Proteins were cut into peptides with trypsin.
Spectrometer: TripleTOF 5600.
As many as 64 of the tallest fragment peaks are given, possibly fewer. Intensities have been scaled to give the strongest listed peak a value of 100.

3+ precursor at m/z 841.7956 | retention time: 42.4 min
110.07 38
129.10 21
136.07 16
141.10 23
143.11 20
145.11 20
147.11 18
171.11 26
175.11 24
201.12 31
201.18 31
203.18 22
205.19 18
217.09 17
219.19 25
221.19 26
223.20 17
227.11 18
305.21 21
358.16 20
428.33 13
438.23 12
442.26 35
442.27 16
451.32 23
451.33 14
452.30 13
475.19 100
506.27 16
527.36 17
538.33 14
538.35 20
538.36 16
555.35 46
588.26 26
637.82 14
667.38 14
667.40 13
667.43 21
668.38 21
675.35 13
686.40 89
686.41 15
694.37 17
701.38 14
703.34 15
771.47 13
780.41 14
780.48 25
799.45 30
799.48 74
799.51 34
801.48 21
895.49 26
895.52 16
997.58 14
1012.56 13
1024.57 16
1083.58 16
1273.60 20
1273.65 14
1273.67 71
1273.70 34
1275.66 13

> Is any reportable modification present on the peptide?
Yes, it is modified: an iTRAQ 8-plex tag on the N-terminus and an iTRAQ 8-plex tag on K16.

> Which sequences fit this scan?
[iTRAQ8plex]-HLMLPDFDLLEDIESK[iTRAQ8plex]
Probability correct: 0.99

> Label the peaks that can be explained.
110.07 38 H immonium
129.10 21 unknown
136.07 16 unknown
141.10 23 unknown
143.11 20 unknown
145.11 20 unknown
147.11 18 unknown
171.11 26 unknown
175.11 24 unknown
201.12 31 unknown
201.18 31 unknown
203.18 22 unknown
205.19 18 unknown
217.09 17 unknown
219.19 25 unknown
221.19 26 unknown
223.20 17 unknown
227.11 18 unknown
305.21 21 tag ion
358.16 20 LED internal
428.33 13 unknown
438.23 12 unknown
442.26 35 unknown
442.27 16 b1
451.32 23 y1
451.33 14 unknown
452.30 13 unknown
475.19 100 unknown
506.27 16 unknown
527.36 17 a2
538.33 14 unknown
538.35 20 y2
538.36 16 unknown
555.35 46 b2
588.26 26 unknown
637.82 14 unknown
667.38 14 unknown
667.40 13 y3
667.43 21 unknown
668.38 21 b3-H2O
675.35 13 unknown
686.40 89 b3
686.41 15 unknown
694.37 17 unknown
701.38 14 unknown
703.34 15 unknown
771.47 13 unknown
780.41 14 unknown
780.48 25 y4
799.45 30 unknown
799.48 74 b4
799.51 34 unknown
801.48 21 unknown
895.49 26 y5
895.52 16 unknown
997.58 14 unknown
1012.56 13 unknown
1024.57 16 unknown
1083.58 16 unknown
1273.60 20 unknown
1273.65 14 b8
1273.67 71 unknown
1273.70 34 unknown
1275.66 13 unknown